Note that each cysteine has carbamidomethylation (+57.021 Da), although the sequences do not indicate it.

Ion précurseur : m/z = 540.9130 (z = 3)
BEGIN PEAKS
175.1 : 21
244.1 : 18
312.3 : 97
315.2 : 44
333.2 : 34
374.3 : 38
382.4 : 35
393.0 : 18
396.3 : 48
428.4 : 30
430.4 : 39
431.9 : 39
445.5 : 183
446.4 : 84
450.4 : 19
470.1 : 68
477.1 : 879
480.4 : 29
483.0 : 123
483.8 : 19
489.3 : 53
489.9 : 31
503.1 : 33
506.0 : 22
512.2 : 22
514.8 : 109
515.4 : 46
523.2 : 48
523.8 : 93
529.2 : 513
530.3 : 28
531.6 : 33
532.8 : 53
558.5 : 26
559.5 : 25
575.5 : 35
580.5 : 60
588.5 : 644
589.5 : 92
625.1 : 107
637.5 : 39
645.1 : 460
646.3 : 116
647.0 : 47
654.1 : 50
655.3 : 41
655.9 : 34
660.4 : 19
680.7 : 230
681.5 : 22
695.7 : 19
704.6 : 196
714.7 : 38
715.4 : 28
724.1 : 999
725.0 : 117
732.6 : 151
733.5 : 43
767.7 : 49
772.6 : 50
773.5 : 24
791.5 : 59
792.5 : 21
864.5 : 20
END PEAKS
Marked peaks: 312.3 is y_2; 514.8 is y_9++; 588.5 is y_10++; 645.1 is y_11++; 680.7 is y_12++; 333.2 is b_4; 315.2 is b_4-H2O; 477.1 is y_13-H2O+++ or b_14-H2O+++; 483.0 is b_14+++ or y_13+++; 724.1 is y_13++ or b_14++
Best hit: SSSAIFEN(deam)GGDKDHR, 80% / another sequence or form, 20%

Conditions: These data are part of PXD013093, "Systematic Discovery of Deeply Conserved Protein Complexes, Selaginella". Organism of origin: Selaginella moellendorffii. Co-fractionation mass spectrometry of a native protein extract from the spike moss Selaginella moellendorffii to discover conserved protein complexes. One extract from green tissue was separated by size exclusion chromatography and by a triple-column ion exchange series, and each fraction was analysed by LC-MS/MS. Experimental condition: run type: fraction series; material: green tissue; extract: native protein extract, size exclusion chromatography; fraction: SEC fraction 33. Cleaved with trypsin. Instrument used: Orbitrap Fusion Lumos. Low-resolution MS/MS; allow 0.5 m/z on fragment masses.